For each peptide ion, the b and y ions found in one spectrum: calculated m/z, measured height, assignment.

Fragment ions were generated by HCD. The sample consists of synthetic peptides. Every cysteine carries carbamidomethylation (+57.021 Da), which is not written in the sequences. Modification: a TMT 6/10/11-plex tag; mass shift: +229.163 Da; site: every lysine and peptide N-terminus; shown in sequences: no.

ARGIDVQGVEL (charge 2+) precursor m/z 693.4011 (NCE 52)
132.102 16 y1
301.207 10 b1
371.724 100 b5 2+
421.258 4 b6 2+
457.308 5 b2
485.288 7 b7 2+
513.798 2 b8 2+
514.330 4 b3
627.414 4 b4
742.441 27 b5
841.509 3 b6
969.568 2 b7
1026.589 1 b8

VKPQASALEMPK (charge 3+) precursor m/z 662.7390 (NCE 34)
237.168 11 y2 2+
302.688 2 y3 2+
329.239 8 b1
343.752 20 b2 2+
376.276 13 y1
456.308 19 b4 2+
473.328 100 y2
491.826 20 b5 2+
535.342 38 b6 2+
570.861 63 b7 2+
604.369 27 y3
627.403 45 b8 2+
650.860 1 y10 2+
686.497 9 b2
691.924 82 b9 2+
733.412 20 y4
757.444 20 b10 2+
829.489 7 y11 2+
846.496 10 y5
911.608 1 b4
917.533 6 y6
982.645 1 b5
1004.565 4 y7
1069.677 1 b6
1075.602 2 y8
1140.714 2 b7
1253.798 1 b8
1300.713 3 y10
1382.841 2 b9
1513.881 2 b10

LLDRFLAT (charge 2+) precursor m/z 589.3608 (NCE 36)
120.066 22 y1
191.103 21 y2
304.187 2 y3
343.254 45 b1
364.237 81 b4 2+
437.771 26 b5 2+
456.338 42 b2
494.313 49 b6 2+
529.832 58 b7 2+
571.365 100 b3
607.356 71 y5
722.383 13 y6
727.466 3 b4
835.467 35 y7
874.535 6 b5
987.619 6 b6
1058.656 2 b7

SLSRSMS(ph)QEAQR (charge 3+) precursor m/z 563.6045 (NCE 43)
175.119 100 y1
303.178 8 y2
317.202 21 b1
337.213 29 b4 2+
374.215 39 y3
380.729 8 b5 2+
430.286 21 b2
446.250 9 b6 2+
503.257 19 y4
517.318 18 b3
631.316 14 y5

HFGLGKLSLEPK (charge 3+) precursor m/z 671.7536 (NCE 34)
184.118 2 b1 2+
367.229 34 b1
376.276 33 y1
473.328 100 y2
514.298 13 b2
549.845 14 b6 2+
571.319 10 b3
602.371 10 y3
606.387 6 b7 2+
649.903 10 b8 2+
665.429 9 y8 2+
684.403 7 b4
706.445 10 b9 2+
715.455 6 y4
721.971 4 y9 2+
741.424 5 b5
750.482 14 y10 2+
770.966 19 b10 2+
802.487 11 y5
824.016 22 y11 2+
915.571 11 y6

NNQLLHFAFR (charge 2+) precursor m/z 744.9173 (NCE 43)
175.119 100 y1
322.187 13 y2
344.213 31 b1
393.224 13 y3
458.256 22 b2
475.274 39 b6 2+
540.293 20 y4
586.315 80 b3
677.352 17 y5
699.399 79 b4
790.436 13 y6
812.483 71 b5
903.520 11 y7
949.542 7 b6

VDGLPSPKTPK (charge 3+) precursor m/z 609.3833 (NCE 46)
329.239 23 b1
376.276 33 y1
444.266 73 b2
466.321 1 y4 2+
473.328 100 y2
501.287 86 b3
514.847 23 y5 2+
558.363 5 y6 2+
574.376 22 y3
606.889 14 y7 2+
614.371 55 b4
626.887 5 b8 2+
663.431 3 y8 2+
677.411 1 b9 2+
691.942 2 y9 2+
711.424 6 b5
798.456 11 b6
931.634 1 y4
1028.687 6 y5
1115.719 2 y6
1212.772 2 y7

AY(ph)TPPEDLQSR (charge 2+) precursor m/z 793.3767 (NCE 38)
175.119 26 y1
262.151 11 y2
301.207 33 b1
390.210 8 y3
471.238 3 y8 2+
503.294 100 y4
544.237 34 b2
618.321 22 y5
645.285 51 b3
742.337 4 b4
747.363 2 y6
844.416 10 y7
941.469 50 y8
968.433 7 b6
1042.516 9 y9
1083.460 33 b7
1196.544 7 b8
1285.546 6 y10
1324.602 3 b9
1411.634 6 b10

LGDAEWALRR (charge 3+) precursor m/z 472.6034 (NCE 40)
175.119 68 y1
222.656 2 y3 2+
258.174 5 y4 2+
331.220 2 y2
343.254 12 b1
351.214 26 y5 2+
400.276 11 b2
415.735 2 y6 2+
444.304 6 y3
451.254 32 y7 2+
508.767 1 y8 2+
515.303 100 b3
537.278 7 y9 2+
586.340 35 b4
701.421 4 y5
715.382 40 b5
901.462 6 b6
972.499 3 b7
1073.549 2 y9
1085.583 2 b8

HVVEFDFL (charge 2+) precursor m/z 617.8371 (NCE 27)
132.102 3 y1
279.170 23 y2
347.708 18 b4 2+
367.229 4 b1
394.197 1 y3
421.242 6 b5 2+
466.298 9 b2
478.756 100 b6 2+
541.266 1 y4
552.290 8 b7 2+
565.366 18 b3
694.409 18 b4
841.477 9 b5
956.504 42 b6
1103.572 4 b7

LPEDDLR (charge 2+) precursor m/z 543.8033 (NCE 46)
175.119 52 y1
288.203 100 y2
343.254 32 b1
403.230 10 y3
518.257 3 y4
569.350 4 b3
647.299 1 y5
684.377 7 b4
744.352 8 y6
799.404 10 b5

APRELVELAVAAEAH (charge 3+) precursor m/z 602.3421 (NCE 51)
156.077 100 y1
227.114 14 y2
277.684 4 b3 2+
301.207 15 b1
342.206 6 b4 2+
398.260 1 b2
398.748 4 b5 2+
448.282 6 b6 2+
512.803 64 b7 2+
554.361 2 b3
569.345 32 b8 2+
604.864 27 b9 2+
654.398 5 b10 2+
796.488 1 b5
895.556 2 b6
1024.599 11 b7
1137.683 3 b8
1208.720 5 b9

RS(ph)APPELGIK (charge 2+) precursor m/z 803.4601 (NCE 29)
376.276 77 y1
386.271 53 b1
489.360 10 y2
491.810 2 y7 2+
527.329 15 y8 2+
546.381 32 y3
559.284 3 b8 2+
615.826 3 b9 2+
624.307 13 b3
659.465 35 y4
788.508 4 y5
885.561 14 y6
947.455 12 b6
982.613 100 y7
1053.651 35 y8
1060.539 5 b7
1220.649 6 y9
1230.645 6 b9

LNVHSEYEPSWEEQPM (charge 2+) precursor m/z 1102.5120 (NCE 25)
150.058 4 y1
247.111 40 y2
343.254 1 b1
375.170 5 y3
504.212 1 y4
556.366 3 b3
601.306 5 b8 2+
633.255 1 y5
649.833 4 b9 2+
693.424 6 b4
780.457 3 b5
786.388 8 b11 2+
850.910 29 b12 2+
909.499 7 b6
915.431 35 b13 2+
979.460 100 b14 2+
1003.419 10 y8
1027.986 2 b15 2+
1072.562 9 b7
1201.605 38 b8
1385.690 3 b10